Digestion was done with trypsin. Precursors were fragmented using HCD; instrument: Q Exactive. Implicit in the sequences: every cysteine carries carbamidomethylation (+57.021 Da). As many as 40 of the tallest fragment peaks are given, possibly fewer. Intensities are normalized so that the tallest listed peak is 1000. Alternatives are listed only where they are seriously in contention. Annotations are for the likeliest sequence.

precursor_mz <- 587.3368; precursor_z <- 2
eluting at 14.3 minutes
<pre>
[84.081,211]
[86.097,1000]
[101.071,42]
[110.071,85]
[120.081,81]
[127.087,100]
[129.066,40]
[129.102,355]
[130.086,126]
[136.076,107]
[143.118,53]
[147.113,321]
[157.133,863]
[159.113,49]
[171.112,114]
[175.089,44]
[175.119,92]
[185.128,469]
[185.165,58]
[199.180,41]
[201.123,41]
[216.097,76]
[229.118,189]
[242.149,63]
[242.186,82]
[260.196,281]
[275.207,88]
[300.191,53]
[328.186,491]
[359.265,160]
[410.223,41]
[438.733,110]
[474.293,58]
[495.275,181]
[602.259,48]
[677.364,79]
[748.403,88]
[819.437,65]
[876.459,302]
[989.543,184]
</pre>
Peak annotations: {"y1": 147.113, "y2": 275.207, "y5": 677.364, "y6": 748.403, "y7": 819.437, "y7^2": 410.223, "y8": 876.459, "y8^2": 438.733, "y9": 989.543, "y9^2": 495.275, "b2": 185.128, "y1-18": 129.102, "y1-17": 130.086, "a2": 157.133, "int. GA-28": 101.071, "int. GA": 129.066, "int. LG-28": 143.118, "int. LG": 171.112, "int. LGA": 242.149, "int. LK": 242.186, "immonium K-17": 84.081, "immonium L/I": 86.097}
Leading candidate: AILGAACELKK
Est. probability: 0.99
PTMs: only the fixed ones | Molecular formula: C51H92N14O15S | Share of listed intensity explained: 70% | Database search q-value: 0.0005 | Order not shown by the fragments: A1-I2, C7-L9